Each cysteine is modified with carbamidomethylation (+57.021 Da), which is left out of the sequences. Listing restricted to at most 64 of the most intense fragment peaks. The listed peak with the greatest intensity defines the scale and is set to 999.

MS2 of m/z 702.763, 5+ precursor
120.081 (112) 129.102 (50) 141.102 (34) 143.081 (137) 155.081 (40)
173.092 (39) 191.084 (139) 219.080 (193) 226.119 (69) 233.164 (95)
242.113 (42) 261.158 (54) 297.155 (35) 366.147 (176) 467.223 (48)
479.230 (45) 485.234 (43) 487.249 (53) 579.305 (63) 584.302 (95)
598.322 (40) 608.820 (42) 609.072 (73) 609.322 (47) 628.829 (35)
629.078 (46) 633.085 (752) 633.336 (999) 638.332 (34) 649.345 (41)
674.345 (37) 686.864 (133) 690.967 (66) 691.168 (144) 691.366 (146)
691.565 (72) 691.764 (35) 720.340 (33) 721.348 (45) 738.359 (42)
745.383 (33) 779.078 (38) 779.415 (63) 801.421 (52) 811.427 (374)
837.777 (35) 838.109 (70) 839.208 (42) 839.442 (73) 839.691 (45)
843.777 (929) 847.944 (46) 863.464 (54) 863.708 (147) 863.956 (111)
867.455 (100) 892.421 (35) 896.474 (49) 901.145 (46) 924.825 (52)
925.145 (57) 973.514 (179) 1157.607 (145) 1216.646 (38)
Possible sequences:
1. SMFLSTAATAPPSSSKPGPPPQSKPNSSFRPPQK [0.90]
Formula: C155H245N43O48S
Theoretical neutral mass: 3508.7773 Da
Backbone bonds with an ion: 14 of 33
Measured neutral mass: 3508.779 Da
Residues the ladder does not order: S1-M2, S5-A7, S13-K16, P17-G18, P20-Q22, S23-K24, P25-K34
Ions assigned: 120.081 is immonium F, 129.102 is y1-H2O, 143.081 is int(AA), 155.081 is int(PG), 173.092 is int(TA), 191.084 is a2, 219.080 is b2, 226.119 is int(PQ), 233.164 is int(FL-CO), 261.158 is int(FL), 366.147 is b3, 479.230 is b4, 487.249 is int(PSSSK), 579.305 is y10++, 584.302 is int(PPSSSK), 649.345 is y18+++, 686.864 is y12++, 720.340 is b7-H2O, 738.359 is b7, 779.078 is y22+++, 779.415 is y22+++ iso1, 811.427 is y23+++, 839.442 is y15-NH3++, 843.777 is y24+++, 847.944 is y15++, 867.455 is y25+++, 892.421 is b9-H2O, 896.474 is y16++, 901.145 is y26+++, 924.825 is y27+++, 973.514 is y18++, 1157.607 is y10, 1216.646 is y23++

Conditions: Taxonomy: Homo sapiens. Proteins were cut into peptides with trypsin. Fragmentation mode: HCD.